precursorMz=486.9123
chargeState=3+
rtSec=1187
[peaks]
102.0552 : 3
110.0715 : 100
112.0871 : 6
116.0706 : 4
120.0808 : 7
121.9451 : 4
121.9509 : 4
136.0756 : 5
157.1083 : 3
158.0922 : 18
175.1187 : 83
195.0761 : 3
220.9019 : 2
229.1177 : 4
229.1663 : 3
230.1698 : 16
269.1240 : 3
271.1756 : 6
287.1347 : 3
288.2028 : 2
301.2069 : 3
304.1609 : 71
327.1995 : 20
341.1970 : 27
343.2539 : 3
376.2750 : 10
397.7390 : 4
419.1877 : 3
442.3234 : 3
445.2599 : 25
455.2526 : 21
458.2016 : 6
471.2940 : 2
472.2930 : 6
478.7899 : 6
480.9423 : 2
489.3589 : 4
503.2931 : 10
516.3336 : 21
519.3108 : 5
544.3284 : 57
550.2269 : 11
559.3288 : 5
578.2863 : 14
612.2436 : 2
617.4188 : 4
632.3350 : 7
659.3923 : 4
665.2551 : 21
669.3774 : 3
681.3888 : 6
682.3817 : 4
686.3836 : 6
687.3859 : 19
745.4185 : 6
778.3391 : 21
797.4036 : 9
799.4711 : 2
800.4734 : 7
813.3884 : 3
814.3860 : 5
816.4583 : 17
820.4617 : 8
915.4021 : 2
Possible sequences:
1. [TMT6plex]-TNVHLDMDER, 99%
Molecular formula: C57[13C]4H100N17[15N]O21S
Calculated monoisotopic mass: 1457.7136 Da
Intensity explained: 71%
Neutral mass: 1457.715 Da
Residues whose order the peaks leave open: T1-N2
Labelled peaks:
* 102.0552 = imm E
* 110.0715 = imm H
* 112.0871 = imm R-17
* 157.1083 = y1-18
* 158.0922 = y1-17
* 175.1187 = y1
* 229.1177 = internal LD
* 230.1698 = intact tag
* 287.1347 = y2-17
* 304.1609 = y2
* 341.1970 = b4^2
* 397.7390 = b5^2
* 419.1877 = y3
* 445.2599 = b2
* 455.2526 = b6^2
* 458.2016 = y7^2
* 516.3336 = a3
* 544.3284 = b3
* 550.2269 = y4
* 578.2863 = b8^2
* 665.2551 = y5
* 681.3888 = b4
* 778.3391 = y6
* 915.4021 = y7

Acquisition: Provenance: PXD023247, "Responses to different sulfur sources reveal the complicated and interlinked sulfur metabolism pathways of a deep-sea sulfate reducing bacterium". The sample under study is from Oceanidesulfovibrio marinus. The proteins were cleaved with trypsin. How were the spectra acquired? On Q Exactive Plus, using HCD.